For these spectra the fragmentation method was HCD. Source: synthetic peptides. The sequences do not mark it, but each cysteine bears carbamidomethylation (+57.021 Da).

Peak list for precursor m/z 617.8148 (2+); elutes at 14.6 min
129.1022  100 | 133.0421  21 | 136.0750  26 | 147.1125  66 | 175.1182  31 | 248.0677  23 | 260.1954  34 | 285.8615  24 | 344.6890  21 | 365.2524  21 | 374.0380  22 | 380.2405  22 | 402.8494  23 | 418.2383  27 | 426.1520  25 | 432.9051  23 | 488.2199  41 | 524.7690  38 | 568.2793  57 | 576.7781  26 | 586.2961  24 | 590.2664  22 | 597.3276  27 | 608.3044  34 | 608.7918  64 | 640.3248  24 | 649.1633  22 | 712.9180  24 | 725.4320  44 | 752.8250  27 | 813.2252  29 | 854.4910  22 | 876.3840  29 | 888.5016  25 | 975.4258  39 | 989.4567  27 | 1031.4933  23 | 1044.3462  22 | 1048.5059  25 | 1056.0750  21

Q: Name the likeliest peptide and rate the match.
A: VSCYKEAHIK 99%

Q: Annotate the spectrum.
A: {"y1-H2O": 129.10, "imm(C(cam))": 133.04, "imm(Y)": 136.08, "y1": 147.11, "y2": 260.20, "b8++": 488.22, "y8++": 524.77, "y9++": 568.28, "y5": 597.33, "y6": 725.43, "y7": 888.50, "b8": 975.43, "y8-NH3": 1031.49, "y8": 1048.51}

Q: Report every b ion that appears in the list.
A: b8.

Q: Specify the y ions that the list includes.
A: y1, y2, y5, y6, y7, y8 and y9.

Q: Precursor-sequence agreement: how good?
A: The error is -2.1 ppm, given a calculated m/z of 617.8161.

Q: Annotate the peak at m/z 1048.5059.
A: For m/z 1048.5059, the assignment is y8: the last 8 residues (CYKEAHIK), charge 1+.